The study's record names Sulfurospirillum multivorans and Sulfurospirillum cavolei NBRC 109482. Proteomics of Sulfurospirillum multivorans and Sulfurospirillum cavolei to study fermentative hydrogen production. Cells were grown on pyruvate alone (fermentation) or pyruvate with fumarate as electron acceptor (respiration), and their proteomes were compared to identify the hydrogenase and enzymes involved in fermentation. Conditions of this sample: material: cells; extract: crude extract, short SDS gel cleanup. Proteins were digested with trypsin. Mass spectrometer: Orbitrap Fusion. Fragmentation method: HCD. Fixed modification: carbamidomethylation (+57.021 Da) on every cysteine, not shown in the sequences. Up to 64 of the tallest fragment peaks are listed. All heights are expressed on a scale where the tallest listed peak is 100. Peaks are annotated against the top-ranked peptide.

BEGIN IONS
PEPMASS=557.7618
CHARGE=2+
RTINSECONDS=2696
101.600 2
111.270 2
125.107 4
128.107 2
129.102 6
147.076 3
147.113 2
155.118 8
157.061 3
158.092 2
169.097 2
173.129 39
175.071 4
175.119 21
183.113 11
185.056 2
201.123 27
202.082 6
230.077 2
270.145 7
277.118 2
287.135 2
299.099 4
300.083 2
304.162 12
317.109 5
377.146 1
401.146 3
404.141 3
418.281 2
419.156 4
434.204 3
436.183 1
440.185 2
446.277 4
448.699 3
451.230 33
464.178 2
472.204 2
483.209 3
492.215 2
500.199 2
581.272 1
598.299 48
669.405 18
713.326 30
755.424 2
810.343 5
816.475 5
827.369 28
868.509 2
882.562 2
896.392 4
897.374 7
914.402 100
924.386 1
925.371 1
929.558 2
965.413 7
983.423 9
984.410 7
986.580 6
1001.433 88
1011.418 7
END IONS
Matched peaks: 175.119 (y(1) +R), 304.162 (y(2) +E), 451.230 (y(3) +F), 598.299 (y(4) +F), 713.326 (y(5) +D), 827.369 (y(6) +N), 914.402 (y(7) +S), 1001.433 (y(8) +S), 201.123 (b(2) +LS), 158.092 (y(1)-17), 287.135 (y(2)-17), 434.204 (y(3)-17), 581.272 (y(4)-17), 810.343 (y(6)-17), 896.392 (y(7)-18), 897.374 (y(7)-17), 448.699 (y(7)-18(2+)), 983.423 (y(8)-18), 984.410 (y(8)-17), 492.215 (y(8)-18(2+)), 183.113 (b(2)-18), 270.145 (b(3)-18), 500.199 (b(5)-17), 173.129 (a(2)), 147.076 (int. SS-28), 157.061 (int. SS-18), 175.071 (int. SS), 202.082 (int. SN), 230.077 (int. ND), 277.118 (int. FE), 299.099 (int. SND-18), 317.109 (int. SND), 377.146 (int. NDF), 404.141 (int. SSND), 464.178 (int. SNDF)
ID: LSSNDFFER
Estimated confidence: very strong
Runners-up: -
Modified residues: none | Precursor error: -0.0 ppm | Explained intensity: 83% | Bonds covered: 8 of 8 | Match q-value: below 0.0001 | Residues whose order the peaks leave open: none
Likely co-fragmented peptide: KGLFPAVGAVR, 2+, precursor 557.84. Ions: 446.277 (b(4)), 669.405 (y(7)), 816.475 (y(8)), 929.558 (y(9)), 986.580 (y(10))